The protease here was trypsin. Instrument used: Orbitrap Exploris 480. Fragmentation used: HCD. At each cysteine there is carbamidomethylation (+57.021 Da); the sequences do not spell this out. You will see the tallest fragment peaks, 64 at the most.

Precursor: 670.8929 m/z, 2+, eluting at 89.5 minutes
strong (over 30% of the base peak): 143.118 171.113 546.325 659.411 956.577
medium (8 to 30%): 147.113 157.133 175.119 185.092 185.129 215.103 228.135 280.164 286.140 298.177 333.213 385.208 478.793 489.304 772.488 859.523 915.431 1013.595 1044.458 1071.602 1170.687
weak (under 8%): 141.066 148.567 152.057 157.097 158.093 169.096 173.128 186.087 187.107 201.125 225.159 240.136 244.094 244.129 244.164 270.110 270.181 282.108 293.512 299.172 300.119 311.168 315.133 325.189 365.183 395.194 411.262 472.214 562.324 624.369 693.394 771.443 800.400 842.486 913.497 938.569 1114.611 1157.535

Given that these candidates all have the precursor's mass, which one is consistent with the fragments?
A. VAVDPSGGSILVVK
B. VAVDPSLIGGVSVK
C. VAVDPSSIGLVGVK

Choice B (VAVDPSLIGGVSVK).

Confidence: 99%
Ion assignments:
m/z 143.118: a2+
m/z 147.113: y1+
m/z 157.097: GV internal
m/z 169.096: VS-H2O internal
m/z 171.113: b2+
m/z 173.128: SL-CO internal
m/z 185.092: PS internal
m/z 187.107: VS internal
m/z 201.125: SL internal
m/z 215.103: VD internal
m/z 228.135: IGG internal
m/z 244.129: GVS internal
m/z 270.181: b3+
m/z 280.164: PSL-H2O internal
m/z 282.108: DPS-H2O internal
m/z 286.140: AVD internal
m/z 298.177: PSL internal
m/z 300.119: DPS internal
m/z 333.213: y3+
m/z 385.208: b4+
m/z 411.262: PSLI internal
m/z 478.793: y10++
m/z 489.304: y5+
m/z 546.325: y6+
m/z 659.411: y7+
m/z 772.488: y8+
m/z 859.523: y9+
m/z 938.569: y10-H2O+
m/z 956.577: y10+
m/z 1071.602: y11+